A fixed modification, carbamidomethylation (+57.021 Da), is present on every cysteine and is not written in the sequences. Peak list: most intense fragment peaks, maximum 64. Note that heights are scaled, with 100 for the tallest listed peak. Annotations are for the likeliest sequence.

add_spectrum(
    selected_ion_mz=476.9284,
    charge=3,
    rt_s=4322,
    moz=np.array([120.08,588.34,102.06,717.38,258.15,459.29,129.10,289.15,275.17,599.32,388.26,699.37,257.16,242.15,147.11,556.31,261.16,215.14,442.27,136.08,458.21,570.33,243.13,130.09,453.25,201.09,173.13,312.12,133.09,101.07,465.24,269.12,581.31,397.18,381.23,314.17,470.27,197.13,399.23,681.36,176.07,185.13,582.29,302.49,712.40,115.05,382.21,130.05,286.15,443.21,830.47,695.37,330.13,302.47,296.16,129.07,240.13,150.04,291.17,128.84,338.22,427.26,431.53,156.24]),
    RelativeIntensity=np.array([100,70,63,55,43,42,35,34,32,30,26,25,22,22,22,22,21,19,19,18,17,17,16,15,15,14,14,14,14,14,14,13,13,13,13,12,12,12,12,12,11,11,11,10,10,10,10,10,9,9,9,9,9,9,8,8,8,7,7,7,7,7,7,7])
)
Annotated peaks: y5 at 588.34; imm(E) at 102.06; y6 at 717.38; y2-NH3 at 258.15; y4 at 459.29; y1-H2O at 129.10; y2 at 275.17; b5 at 599.32; y3 at 388.26; y6-H2O at 699.37; y2-H2O at 257.16; int. LQ at 242.15; y1 at 147.11; int. EL-CO at 215.14; y4-NH3 at 442.27; y5-H2O at 570.33; int. EL at 243.13; y1-NH3 at 130.09; b4-NH3 at 453.25; int. AE at 201.09; int. EEA-H2O at 312.12; imm(Q) at 101.07; b2-NH3 at 269.12; b5-H2O at 581.31; b3-H2O at 381.23; int. LAE at 314.17; b4 at 470.27; b3 at 399.23; int. LA at 185.13; b5-NH3 at 582.29; b6 at 712.40; b3-NH3 at 382.21; b2 at 286.15; int. AELE at 443.21; y7 at 830.47; b6-NH3 at 695.37; int. EEA at 330.13; int. LAE-H2O at 296.16
Best candidate: [+43.0058]-NKLAELEEALQK
Certainty: probable, 85%
PTMs: carbamylation on the N-terminus; Theoretical neutral mass: 1427.7620 Da; Mass error: +1.0 ppm; Bond coverage: 10 of 11; Source protein: Keratin, type II cytoskeletal 5 (KRT5, P13647); Location: 430-441; Taxon: Homo sapiens; Observed mass: 1427.763 Da; Stretches of unproven order: N1-K2

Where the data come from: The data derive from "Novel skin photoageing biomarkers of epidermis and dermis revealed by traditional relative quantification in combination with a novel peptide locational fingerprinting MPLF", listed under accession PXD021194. Species of origin: Homo sapiens. Sample conditions: material: skin epidermis. Digestion was done with trypsin. Acquired on Q Exactive with HCD.